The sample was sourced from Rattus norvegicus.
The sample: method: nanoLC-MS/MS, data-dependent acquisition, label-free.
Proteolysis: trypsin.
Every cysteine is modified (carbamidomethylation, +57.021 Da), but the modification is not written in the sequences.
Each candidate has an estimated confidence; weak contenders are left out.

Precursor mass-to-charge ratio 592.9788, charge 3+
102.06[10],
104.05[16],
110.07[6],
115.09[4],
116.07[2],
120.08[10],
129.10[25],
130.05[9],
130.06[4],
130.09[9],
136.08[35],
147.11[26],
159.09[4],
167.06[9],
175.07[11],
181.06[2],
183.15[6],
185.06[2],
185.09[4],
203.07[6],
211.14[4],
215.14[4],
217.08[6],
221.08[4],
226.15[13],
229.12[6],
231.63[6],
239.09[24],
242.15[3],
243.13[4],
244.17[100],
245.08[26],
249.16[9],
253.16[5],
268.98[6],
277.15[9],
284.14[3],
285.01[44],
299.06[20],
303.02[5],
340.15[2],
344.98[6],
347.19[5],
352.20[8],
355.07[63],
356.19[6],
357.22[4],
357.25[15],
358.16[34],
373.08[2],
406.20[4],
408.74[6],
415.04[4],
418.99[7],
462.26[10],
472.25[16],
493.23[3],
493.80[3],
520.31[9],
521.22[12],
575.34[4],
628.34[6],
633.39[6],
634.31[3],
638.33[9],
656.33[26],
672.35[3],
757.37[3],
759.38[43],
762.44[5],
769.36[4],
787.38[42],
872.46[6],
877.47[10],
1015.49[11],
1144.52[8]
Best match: DSLRPSMIDELYLPK (0.99)
Formula: C79H129N19O25S | Precursor mass error: +1.0 ppm
Peak identities: 147.11 y1, 244.17 y2, 357.25 y3, 520.31 y4, 633.39 y5, 762.44 y6, 877.47 y7, 203.07 b2, 472.25 b4, 656.33 b6, 787.38 b7, 1015.49 b9, 1144.52 b10, 129.10 y1-H2O, 130.09 y1-NH3, 226.15 y2-H2O, 185.06 b2-H2O, 638.33 b6-H2O, 769.36 b7-H2O, 175.07 a2, 628.34 a6, 759.38 a7, 183.15 internal LP-CO, 185.09 internal PS, 211.14 internal LP, 215.14 internal EL-CO, 217.08 internal DE-CO, 229.12 internal ID, 243.13 internal EL, 245.08 internal DE, 249.16 internal LY-CO, 277.15 internal LY, 340.15 internal IDE-H2O, 357.22 internal SLR, 358.16 internal IDE, 406.20 internal ELY, 521.22 internal DELY, 102.06 immonium E, 104.05 immonium M, 136.08 immonium Y